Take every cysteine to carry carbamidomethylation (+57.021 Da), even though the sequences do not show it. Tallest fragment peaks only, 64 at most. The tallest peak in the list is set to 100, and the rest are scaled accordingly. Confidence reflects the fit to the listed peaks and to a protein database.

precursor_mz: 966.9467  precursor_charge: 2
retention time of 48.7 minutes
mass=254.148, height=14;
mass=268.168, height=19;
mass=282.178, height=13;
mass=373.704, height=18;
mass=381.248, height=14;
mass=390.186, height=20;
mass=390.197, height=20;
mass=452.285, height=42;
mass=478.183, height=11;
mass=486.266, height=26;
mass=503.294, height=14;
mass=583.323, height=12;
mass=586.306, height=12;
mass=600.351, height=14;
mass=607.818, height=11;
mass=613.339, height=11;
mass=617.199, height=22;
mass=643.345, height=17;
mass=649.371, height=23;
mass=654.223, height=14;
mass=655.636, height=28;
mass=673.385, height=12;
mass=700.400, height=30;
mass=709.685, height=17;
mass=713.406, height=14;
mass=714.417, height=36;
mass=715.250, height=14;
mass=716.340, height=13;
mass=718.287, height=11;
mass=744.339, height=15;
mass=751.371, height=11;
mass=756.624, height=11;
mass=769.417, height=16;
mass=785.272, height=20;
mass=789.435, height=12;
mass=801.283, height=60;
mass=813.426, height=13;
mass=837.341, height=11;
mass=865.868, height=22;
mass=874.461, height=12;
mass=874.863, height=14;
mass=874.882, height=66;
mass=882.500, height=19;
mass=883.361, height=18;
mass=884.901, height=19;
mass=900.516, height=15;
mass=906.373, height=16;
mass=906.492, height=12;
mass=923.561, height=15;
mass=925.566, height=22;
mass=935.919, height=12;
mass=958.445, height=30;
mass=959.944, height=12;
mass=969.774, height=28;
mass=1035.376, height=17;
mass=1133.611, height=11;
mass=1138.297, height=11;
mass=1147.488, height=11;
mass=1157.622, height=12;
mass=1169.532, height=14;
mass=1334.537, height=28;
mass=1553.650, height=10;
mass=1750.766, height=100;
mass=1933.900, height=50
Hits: {"ALPVAFTSLTMSPHCGDE": "99%"}
Molecular formula: C83H129N21O28S2 | Calculated monoisotopic mass: 1931.8757 Da | Precursor error: +1.6 ppm | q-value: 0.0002 | From protein: Phosphomannomutase/phosphoglucomutase (CCNA_02347, A0A0H3CAF5) | Location: 387-404 | Measured neutral mass: 1931.879 Da | Peptide ends: one end was not made by the enzyme
What each peak is:
- 282.178: b3
- 381.248: b4
- 452.285: b5
- 617.199: y5
- 700.400: b7
- 769.417: b8-H2O
- 801.283: y7
- 865.868: y16-H2O^2+
- 874.882: y16^2+
- 882.500: b9-H2O
- 900.516: b9
- 1334.537: y12

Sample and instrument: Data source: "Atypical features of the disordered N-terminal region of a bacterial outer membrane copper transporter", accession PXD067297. In terms of species, the sample is from Caulobacter vibrioides NA1000. Conditions of this sample: strain: NA1000; medium: PYE. The protein sample was treated with trypsin for digestion. Spectra from timsTOF Pro.